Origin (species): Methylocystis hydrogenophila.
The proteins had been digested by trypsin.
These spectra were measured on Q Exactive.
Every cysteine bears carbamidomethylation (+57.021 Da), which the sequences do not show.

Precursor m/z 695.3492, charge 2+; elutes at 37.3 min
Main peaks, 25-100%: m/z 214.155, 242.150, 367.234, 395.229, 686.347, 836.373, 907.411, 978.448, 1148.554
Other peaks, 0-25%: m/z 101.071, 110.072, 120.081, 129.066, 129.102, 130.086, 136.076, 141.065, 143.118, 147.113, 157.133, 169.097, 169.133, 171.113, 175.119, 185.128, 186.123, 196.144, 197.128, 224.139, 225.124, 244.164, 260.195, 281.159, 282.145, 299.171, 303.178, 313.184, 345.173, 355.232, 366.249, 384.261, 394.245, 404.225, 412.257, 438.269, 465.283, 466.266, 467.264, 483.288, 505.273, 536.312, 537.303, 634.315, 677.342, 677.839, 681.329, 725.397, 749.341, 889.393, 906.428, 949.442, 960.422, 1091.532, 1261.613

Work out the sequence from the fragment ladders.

The 2+ precursor at m/z 695.3492 corresponds to a neutral mass of 1388.684 Da.

y ladder from the C-terminus, baseline water + proton = 19.018:
y1 175.119: +156.101 = R
y2 303.178: +128.059 = Q
y3 404.225: +101.047 = T
y4 505.273: +101.048 = T
y5 634.315: +129.042 = E
y6 749.341: +115.026 = D
y7 836.373: +87.032 = S
y8 907.411: +71.038 = A
y9 978.448: +71.037 = A
y10 1091.532: +113.084 = L/I
y11 1148.554: +57.022 = G
From: last y ion; to: whole peptide (MH+); difference: 241.14 = perhaps L/I + Q (order unknown)

Reading the b ions from the N-terminus, with a proton (1.007) as the start:
b2 242.150: +241.143 = perhaps L/I + Q (order unknown)
b3 299.171: +57.021 = G
b4 412.257: +113.086 = L/I
b5 483.288: +71.031 = A

The steps fix {241.143}GLAASDETTQR, where a mass stands for residues that they leave open. L is written for L/I.

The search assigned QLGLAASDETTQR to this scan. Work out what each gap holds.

Gap 241.143 -> QL (241.143)
Its calculated mass is 1388.690 Da, and the precursor gives 1388.684.

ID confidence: almost certain
What each peak is: a1 (101.071), internal-LG-CO (143.118), internal-LA-CO (157.133), internal-LG (171.113), y1 (175.119), internal-LA (185.128), a2 (214.155), b2-H2O (224.139), b2-NH3 (225.124), b2 (242.150), b3-H2O (281.159), b3-NH3 (282.145), b3 (299.171), y2 (303.178), internal-GLAA (313.184), internal-LGLA (355.232), a4 (384.261), b4-H2O (394.245), b4-NH3 (395.229), y3 (404.225), b4 (412.257), b5-H2O (465.283), b5-NH3 (466.266), b5 (483.288), y4 (505.273), b6-NH3 (537.303), y5 (634.315), precursor-H2O++ (686.347), y6 (749.341), y7 (836.373), y8-H2O (889.393), y8 (907.411), y9 (978.448), y10 (1091.532), y11 (1148.554)